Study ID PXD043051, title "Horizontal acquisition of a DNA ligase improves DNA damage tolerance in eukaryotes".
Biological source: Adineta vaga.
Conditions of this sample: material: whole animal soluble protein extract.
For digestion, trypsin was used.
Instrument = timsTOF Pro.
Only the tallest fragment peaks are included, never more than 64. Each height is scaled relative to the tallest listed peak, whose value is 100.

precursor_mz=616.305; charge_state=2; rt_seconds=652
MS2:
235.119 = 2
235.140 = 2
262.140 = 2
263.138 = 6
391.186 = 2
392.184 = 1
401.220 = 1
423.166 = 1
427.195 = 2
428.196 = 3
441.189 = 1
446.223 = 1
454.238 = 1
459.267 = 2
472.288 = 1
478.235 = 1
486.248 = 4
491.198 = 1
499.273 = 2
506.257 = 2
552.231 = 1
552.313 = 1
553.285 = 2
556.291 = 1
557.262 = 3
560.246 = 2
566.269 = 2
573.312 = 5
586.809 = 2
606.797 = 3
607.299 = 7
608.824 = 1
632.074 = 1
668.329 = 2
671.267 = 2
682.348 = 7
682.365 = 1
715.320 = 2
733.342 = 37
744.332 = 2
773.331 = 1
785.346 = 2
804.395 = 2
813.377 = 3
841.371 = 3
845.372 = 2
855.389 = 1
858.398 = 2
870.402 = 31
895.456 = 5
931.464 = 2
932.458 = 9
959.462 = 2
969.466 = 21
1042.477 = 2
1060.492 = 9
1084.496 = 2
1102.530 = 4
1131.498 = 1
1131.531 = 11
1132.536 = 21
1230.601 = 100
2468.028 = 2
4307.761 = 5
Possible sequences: {"VYVHC(cam)NAGVGR": "confident"}
Formula: C52H82N18O15S | Matched intensity: 38% | Observed mass: 1230.595 Da
Labelled peaks: 235.14 a2+ | 263.14 b2+ | 427.20 y8-NH3++ | 459.27 y5+ | 499.27 b4+ | 556.29 y6-NH3+ | 573.31 y6+ | 607.30 precursor-H2O++ | 733.34 y7+ | 773.33 b6+ | 870.40 y8+ | 969.47 y9+ | 1132.54 y10+